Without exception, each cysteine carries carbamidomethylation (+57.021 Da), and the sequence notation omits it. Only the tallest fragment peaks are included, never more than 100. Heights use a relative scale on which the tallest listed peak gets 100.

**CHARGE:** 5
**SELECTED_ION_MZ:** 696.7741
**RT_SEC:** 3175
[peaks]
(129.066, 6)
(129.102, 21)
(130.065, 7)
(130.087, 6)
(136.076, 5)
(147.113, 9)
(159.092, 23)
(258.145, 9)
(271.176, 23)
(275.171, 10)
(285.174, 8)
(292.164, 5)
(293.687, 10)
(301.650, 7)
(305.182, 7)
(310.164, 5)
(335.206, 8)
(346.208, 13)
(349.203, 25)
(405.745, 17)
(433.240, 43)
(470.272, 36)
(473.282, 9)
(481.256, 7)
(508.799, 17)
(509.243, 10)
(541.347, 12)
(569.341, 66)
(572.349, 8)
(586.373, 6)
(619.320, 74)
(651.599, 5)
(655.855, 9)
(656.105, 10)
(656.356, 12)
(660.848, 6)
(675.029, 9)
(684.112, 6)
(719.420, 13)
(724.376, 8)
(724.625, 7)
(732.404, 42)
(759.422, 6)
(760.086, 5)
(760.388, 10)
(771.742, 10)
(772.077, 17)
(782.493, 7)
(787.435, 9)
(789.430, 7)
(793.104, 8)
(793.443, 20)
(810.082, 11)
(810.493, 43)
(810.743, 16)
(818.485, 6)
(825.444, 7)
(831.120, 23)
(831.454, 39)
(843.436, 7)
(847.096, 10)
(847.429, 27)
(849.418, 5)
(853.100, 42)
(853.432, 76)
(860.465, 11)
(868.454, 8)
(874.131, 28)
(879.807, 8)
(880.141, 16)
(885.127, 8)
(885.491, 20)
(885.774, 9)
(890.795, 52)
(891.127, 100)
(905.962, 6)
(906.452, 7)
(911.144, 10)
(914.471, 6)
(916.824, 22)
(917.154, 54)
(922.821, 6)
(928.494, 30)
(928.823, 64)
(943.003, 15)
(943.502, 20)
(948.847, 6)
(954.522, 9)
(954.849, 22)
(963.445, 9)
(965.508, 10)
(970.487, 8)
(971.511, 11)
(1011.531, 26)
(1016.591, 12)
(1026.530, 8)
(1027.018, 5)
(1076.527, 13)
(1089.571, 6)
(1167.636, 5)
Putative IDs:
- LREAVQLLEDYKHGTLRPGVTNEQLWSAQK - 0.99
Mass error: +0.6 ppm
Share of listed intensity explained: 69%
Organism: Homo sapiens
Precursor neutral mass: 3478.834 Da
Residues whose order the peaks leave open: L1-A4, Y11-K12, G14-V20
Fragment matches: y1-18 129.102 | y1-17 130.087 | imm(Y) 136.076 | y1 147.113 | imm(W) 159.092 | y2-17 258.145 | y2 275.171 | b5^2 285.174 | int(YK) 292.164 | y5-17^2 301.650 | y5^2 310.164 | y3 346.208 | b6^2 349.203 | b7^2 405.745 | y4 433.240 | b4 470.272 | a5 541.347 | b5 569.341 | y5 619.320 | y6 732.404 | b20^3 759.422 | y20^3 771.742 | y20^3 isotope 772.077 | b13-18^2 789.430 | b21^3 793.104 | b21^3 isotope 793.443 | y21^3 810.082 | b22^3 831.120 | b22^3 isotope 831.454 | y7-17 843.436 | y22^3 853.100 | y22^3 isotope 853.432 | y7 860.465 | b15-18^2 868.454 | b23^3 874.131 | y23^3 890.795 | y23^3 isotope 891.127 | b24^3 916.824 | b24^3 isotope 917.154 | y24^3 928.494 | y24^3 isotope 928.823 | y17^2 943.003 | y17^2 isotope 943.502 | b25^3 954.522 | b25^3 isotope 954.849 | y18^2 1011.531 | b10 1167.636

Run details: Source organism: Homo sapiens. Digestion: trypsin. MS2 fragmentation method: HCD.